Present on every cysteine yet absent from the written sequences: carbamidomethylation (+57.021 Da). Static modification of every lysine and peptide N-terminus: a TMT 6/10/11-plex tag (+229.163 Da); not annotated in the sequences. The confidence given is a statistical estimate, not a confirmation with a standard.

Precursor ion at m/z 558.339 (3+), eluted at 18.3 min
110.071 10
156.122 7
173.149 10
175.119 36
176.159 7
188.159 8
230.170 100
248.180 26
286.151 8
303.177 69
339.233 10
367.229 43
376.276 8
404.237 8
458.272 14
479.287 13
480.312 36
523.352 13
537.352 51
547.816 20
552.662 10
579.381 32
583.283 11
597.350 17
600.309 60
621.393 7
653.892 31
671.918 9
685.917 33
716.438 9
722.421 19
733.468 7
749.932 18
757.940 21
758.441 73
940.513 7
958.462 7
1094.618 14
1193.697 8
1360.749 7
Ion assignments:
mz,ion
175.12,y1 +R
303.18,y2 +Q
600.31,y5 +PAE
479.29,y6^2+ +K
1094.62,y7 +H
547.82,y7^2+
1193.70,y8 +V
597.35,y8^2+
653.89,y9^2+ +L
367.23,b1 +H
480.31,b2 +L
579.38,b3 +V
716.44,b4 +H
537.35,b5^2+ +K
621.39,b7^2+ +PA
685.92,b8^2+ +E
286.15,y2-17
583.28,y5-17
339.23,a1
552.66,p-17^3+
110.07,imm(H)
230.17,cleaved tag
Putative peptide: HLVHKPAEQR
Confidence: 0.99
PTMs: only the fixed ones | Chemical formula: C69[13C]8H127N21[15N]2O18 | Calculated mass: 1671.9939 Da | Intensity explained: 70% | Backbone bonds with an ion: 8 of 9 | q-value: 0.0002 | From protein: Ribonucleoside-diphosphate reductase subunit M2 (Rrm2, P11157) | Position in protein: 280-289 | Organism: Mus musculus | Neutral mass: 1671.995 Da | Residues whose order the peaks leave open: P6-A7

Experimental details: Species in the dataset: Homo sapiens and Mus musculus. Experimental condition: method: TMT isobaric labelling, high pH reversed-phase fractionation, nanoLC-MS/MS DDA; fraction: fraction 3. Proteins were proteolysed with trypsin. Fragment ions were generated by HCD.